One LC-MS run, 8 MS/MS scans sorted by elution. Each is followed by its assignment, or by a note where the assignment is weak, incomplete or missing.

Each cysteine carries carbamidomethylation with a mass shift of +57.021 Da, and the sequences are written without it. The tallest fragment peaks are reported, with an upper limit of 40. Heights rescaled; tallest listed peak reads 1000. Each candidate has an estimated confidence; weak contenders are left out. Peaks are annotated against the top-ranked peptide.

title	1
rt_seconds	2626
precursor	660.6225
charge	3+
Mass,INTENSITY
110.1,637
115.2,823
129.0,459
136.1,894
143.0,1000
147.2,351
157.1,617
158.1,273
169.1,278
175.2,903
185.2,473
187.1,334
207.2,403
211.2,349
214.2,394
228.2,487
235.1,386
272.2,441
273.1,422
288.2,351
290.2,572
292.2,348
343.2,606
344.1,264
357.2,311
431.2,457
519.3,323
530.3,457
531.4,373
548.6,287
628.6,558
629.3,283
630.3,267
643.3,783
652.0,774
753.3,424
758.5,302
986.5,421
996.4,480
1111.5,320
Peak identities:
* 143.0 = b2
* 175.2 = y1
* 136.1 = imm(Y)
* 115.2 = a2
* 110.1 = imm(H)
* 157.1 = y1-18
* 290.2 = y2
* 996.4 = y9
* 753.3 = y6
* 214.2 = b3
* 519.3 = y4
* 1111.5 = y10
* 548.6 = b11-17(2+)
Proposed sequence: AAAYQQVHN[+0.9840]AGDAYNDDR (likely)

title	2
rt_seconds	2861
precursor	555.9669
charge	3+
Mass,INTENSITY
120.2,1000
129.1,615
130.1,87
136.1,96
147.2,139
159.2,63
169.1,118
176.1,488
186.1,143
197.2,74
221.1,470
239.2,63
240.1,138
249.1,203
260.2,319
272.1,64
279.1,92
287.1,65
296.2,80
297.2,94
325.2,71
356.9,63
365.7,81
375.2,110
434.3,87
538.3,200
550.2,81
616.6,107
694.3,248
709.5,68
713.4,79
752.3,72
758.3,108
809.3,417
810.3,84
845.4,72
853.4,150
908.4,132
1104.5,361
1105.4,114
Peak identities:
* 120.2 = imm(F)
* 129.1 = y1-18
* 221.1 = a2
* 809.3 = y7
* 1104.5 = y10
* 260.2 = y2
* 694.3 = y6
* 249.1 = b2
* 538.3 = y4
* 147.2 = y1
* 908.4 = y8
* 1105.4 = y10 isotope
* 375.2 = y3
* 758.3 = b7
* 616.6 = y11(2+)
* 136.1 = imm(Y)
* 434.3 = b4
* 810.3 = y7 isotope
* 550.2 = p-18(3+)
* 709.5 = y13(2+)
Proposed sequence: FTGQKPVVN[+0.9840]GVYDLK (confident)
Calculated monoisotopic mass: 1664.8774 Da
Protein: Uncharacterized protein (SPN3US_0022, G5DEB5)
Order not shown by the fragments: F1-T2, G3-Q4, P6-V7, G10-V11

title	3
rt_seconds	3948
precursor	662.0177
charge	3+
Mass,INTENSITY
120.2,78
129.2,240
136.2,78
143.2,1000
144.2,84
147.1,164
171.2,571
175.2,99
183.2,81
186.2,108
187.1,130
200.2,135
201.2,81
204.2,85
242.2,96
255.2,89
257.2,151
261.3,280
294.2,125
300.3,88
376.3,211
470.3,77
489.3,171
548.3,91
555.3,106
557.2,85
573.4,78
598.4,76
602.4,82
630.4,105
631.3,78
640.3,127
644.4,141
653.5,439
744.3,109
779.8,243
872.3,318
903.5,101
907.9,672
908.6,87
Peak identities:
* 143.2 = a2
* 907.9 = y18(2+)
* 171.2 = b2
* 872.3 = y17(2+)
* 261.3 = y3
* 779.8 = y15(2+)
* 129.2 = y1-18
* 376.3 = y4
* 489.3 = y5
* 147.1 = y1
* 187.1 = y2-17
* 744.3 = y14(2+)
* 186.2 = y2-18
* 630.4 = y12(2+)
* 903.5 = y9
* 242.2 = b3
* 204.2 = y2
* 602.4 = y6
* 470.3 = a6
Proposed sequence: AVAGQANLLDKDGQ[+0.9840]IIDGGK (likely); alternatively AVAGQAN[+0.9840]LLDKDGQIIDGGK (unlikely)
Localization is not certain.

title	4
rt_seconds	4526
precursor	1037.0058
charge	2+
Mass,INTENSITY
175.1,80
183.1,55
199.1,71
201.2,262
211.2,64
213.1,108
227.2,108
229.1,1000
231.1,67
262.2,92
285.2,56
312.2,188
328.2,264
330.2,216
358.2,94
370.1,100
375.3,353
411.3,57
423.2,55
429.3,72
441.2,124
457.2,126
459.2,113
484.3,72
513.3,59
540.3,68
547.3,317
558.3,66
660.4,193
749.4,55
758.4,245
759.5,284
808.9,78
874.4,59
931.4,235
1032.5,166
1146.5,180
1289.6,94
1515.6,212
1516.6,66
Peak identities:
* 229.1 = b2
* 375.3 = y3
* 547.3 = y5
* 759.5 = y7
* 328.2 = b3
* 201.2 = a2
* 758.4 = y14(2+)
* 931.4 = y9
* 1515.6 = y14
* 660.4 = y6
* 1146.5 = y11
* 1032.5 = y10
* 457.2 = b4
* 1289.6 = y12
* 358.2 = y3-17
* 262.2 = y2
* 175.1 = y1
* 808.9 = y15(2+)
* 429.3 = a4
* 540.3 = b5-18
* 1516.6 = y14 isotope
* 558.3 = b5
* 211.2 = b2-18
* 874.4 = y8
* 749.4 = y14-18(2+)
Proposed sequence: VEVETPEE[+14.0157]NTGDVIGDLSR (likely); alternatively VEVETPE[+14.0157]ENTGDVIGDLSR (unlikely)
Localization is not certain.

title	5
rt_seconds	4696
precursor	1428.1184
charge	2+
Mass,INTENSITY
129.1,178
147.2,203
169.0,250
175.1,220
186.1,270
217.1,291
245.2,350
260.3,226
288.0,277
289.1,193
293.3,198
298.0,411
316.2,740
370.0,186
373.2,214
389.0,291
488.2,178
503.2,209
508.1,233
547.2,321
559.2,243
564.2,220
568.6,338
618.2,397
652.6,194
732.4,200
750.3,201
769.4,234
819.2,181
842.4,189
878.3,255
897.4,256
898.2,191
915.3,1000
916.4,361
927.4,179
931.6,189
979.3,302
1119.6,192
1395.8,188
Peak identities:
* 915.3 = y8
* 316.2 = b3
* 298.0 = b3-18
* 618.2 = y5
* 916.4 = y8 isotope
* 245.2 = b2
* 979.3 = y17(2+)
* 217.1 = a2
* 389.0 = y3
* 288.0 = a3
* 897.4 = b8
* 260.3 = y2
* 564.2 = b5
* 147.2 = y1
* 750.3 = b7
* 732.4 = b7-18
* 1119.6 = y10
* 129.1 = y1-18
Proposed sequence: FPAFTGEM[+15.9949]PN[+0.9840]GDQYYGFPAENDELK selected as M+1 (probable); alternatively FPAFTGEM[+15.9949]PNGDQ[+0.9840]YYGFPAENDELK selected as M+1 (unlikely)
Calculated monoisotopic mass: 2853.2116 Da
Order not shown by the fragments: F1-P2, F4-T5, G6-E7, P9-Y15, G16-F17, P18-E20, N21-D22

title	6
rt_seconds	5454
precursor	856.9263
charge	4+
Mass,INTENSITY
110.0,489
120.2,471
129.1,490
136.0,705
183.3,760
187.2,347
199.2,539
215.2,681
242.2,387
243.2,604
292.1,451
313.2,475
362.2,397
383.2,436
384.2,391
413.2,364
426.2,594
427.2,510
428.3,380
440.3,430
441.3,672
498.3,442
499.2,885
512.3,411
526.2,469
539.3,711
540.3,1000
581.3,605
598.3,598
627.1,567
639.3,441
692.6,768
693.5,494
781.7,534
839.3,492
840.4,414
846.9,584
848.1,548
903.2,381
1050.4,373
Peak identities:
* 136.0 = imm(Y)
* 215.2 = a2
* 581.3 = y5
* 243.2 = b2
* 846.9 = y16(2+)
* 903.2 = y17(2+)
* 1050.4 = y10
Proposed sequence: LEYQWTNNIGDANTIGTRPDN[+0.9840]GLLSVGVSYR (possible)

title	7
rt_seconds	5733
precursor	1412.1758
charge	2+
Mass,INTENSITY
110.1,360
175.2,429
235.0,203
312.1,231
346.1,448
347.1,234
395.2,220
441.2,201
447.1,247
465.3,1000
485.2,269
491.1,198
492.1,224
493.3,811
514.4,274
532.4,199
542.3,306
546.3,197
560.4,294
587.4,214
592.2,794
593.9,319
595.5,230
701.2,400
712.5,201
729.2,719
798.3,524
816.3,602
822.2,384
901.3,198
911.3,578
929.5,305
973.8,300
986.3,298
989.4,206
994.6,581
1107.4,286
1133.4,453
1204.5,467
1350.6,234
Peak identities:
* 493.3 = b4
* 592.2 = b5
* 729.2 = b6
* 816.3 = b7
* 994.6 = y9
* 911.3 = b8-18
* 798.3 = b7-18
* 1204.5 = b11
* 1133.4 = b10
* 346.1 = b3
* 175.2 = y1
* 822.2 = y7
* 110.1 = imm(H)
* 929.5 = b8
* 986.3 = b9
* 560.4 = y5
* 1350.6 = y12
* 901.3 = a8
Proposed sequence: [+26.0157]-FDGFVHSIGFAPGDQLDGDYVNAVTR (probable)
Calculated monoisotopic mass: 2822.3300 Da
Order not shown by the fragments: F1-G3, P12-D14, Q15-D17, G18-D19, Y20-V21, N22-T25

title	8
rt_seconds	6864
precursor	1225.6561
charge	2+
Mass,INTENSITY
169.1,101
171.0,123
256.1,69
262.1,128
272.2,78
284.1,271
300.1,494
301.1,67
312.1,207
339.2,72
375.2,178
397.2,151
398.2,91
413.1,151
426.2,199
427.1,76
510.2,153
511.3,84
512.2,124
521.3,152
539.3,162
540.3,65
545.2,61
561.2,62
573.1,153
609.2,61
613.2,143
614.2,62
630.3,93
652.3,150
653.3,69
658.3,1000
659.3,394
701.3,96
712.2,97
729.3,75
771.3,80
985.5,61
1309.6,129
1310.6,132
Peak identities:
* 658.3 = y5
* 300.1 = b3
* 659.3 = y5 isotope
* 375.2 = y3
* 510.2 = b5
* 413.1 = b4
* 1310.6 = y12 isotope
* 1309.6 = y12
* 262.1 = y2
* 171.0 = b2
* 771.3 = y6
* 272.2 = a3
* 561.2 = y4
* 985.5 = b9
* 609.2 = b6
Proposed sequence: [+26.0157]-SGELPVDNFGVPLAGSLIPWIDK (probable)
Calculated monoisotopic mass: 2449.2893 Da
Order not shown by the fragments: S1-G2, D7-F9, G10-V11, P12-L17, D22-K23

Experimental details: The biological material was derived from Salmonella phage SPN3US. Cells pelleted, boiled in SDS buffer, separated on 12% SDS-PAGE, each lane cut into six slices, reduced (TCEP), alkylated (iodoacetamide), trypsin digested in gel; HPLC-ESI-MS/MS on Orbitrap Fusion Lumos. Sample details: material: cells; medium: M9CA medium with glucose. Cleaved with trypsin. Mass spectrometer: Orbitrap Fusion Lumos. Fragments were measured at unit resolution, so match them within 0.5 m/z.